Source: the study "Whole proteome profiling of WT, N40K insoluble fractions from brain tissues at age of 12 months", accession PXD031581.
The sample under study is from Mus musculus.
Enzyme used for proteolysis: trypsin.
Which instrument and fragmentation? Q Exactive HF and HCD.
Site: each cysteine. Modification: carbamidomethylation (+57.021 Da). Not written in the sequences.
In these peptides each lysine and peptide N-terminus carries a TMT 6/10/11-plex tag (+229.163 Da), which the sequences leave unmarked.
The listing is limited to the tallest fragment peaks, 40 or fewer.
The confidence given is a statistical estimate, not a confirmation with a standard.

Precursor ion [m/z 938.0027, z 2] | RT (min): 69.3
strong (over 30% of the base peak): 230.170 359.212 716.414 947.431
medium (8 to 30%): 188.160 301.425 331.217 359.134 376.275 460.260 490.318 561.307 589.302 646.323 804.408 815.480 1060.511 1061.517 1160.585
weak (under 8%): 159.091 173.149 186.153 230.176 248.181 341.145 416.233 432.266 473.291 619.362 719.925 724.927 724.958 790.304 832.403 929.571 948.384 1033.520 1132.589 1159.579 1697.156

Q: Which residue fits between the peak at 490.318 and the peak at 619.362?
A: Observed 129.044, residue mass 129.043, matched to glutamate (E).

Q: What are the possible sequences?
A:
#1 ETEGWDIVPENK (high, 99%)

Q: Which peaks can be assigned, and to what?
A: y1 at 376.275 | y2 at 490.318 | y3 at 619.362 | y4 at 716.414 | y5 at 815.480 | b1 at 359.212 | b2 at 460.260 | b3 at 589.302 | b4 at 646.323 | b5 at 832.403 | b6 at 947.431 | b7 at 1060.511 | b8 at 1159.579 | y2-NH3 at 473.291 | a1 at 331.217 | a2 at 432.266 | a3 at 561.307 | a5 at 804.408 | internal PEN at 341.145 | internal GWD at 359.134 | imm(W) at 159.091 | whole tag at 230.170